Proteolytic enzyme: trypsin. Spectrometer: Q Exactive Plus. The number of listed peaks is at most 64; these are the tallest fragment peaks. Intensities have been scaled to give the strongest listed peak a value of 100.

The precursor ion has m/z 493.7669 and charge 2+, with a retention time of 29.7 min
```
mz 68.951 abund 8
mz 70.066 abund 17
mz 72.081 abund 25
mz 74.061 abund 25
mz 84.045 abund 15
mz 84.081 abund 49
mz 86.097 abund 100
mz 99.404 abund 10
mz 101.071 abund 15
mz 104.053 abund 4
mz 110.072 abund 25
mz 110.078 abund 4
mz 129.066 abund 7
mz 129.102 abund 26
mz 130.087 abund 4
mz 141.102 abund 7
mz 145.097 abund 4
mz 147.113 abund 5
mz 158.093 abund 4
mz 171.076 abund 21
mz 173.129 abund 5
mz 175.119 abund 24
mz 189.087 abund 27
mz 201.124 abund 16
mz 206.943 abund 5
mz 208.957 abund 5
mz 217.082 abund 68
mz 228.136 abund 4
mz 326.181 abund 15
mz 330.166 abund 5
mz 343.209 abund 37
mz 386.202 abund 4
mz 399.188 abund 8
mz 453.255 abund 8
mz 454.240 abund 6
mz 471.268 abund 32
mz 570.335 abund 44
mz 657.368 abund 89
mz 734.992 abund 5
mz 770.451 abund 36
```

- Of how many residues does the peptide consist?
  Its length is 9 residues.

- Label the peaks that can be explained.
  175.119 y1, 343.209 y3, 471.268 y4, 570.335 y5, 657.368 y6, 770.451 y7, 217.082 b2, 330.166 b3, 158.093 y1-NH3, 326.181 y3-NH3, 453.255 y4-H2O, 454.240 y4-NH3, 399.188 b4-H2O, 74.061 a1, 189.087 a2, 173.129 int. LS-CO, 201.124 int. LS, 228.136 int. VQ, 70.066 imm(P), 72.081 imm(V), 84.045 imm(Q-NH3), 86.097 imm(L/I), 101.071 imm(Q)

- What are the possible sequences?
  TDLSVQPAR
Conf.: 99%
Competing matches: none found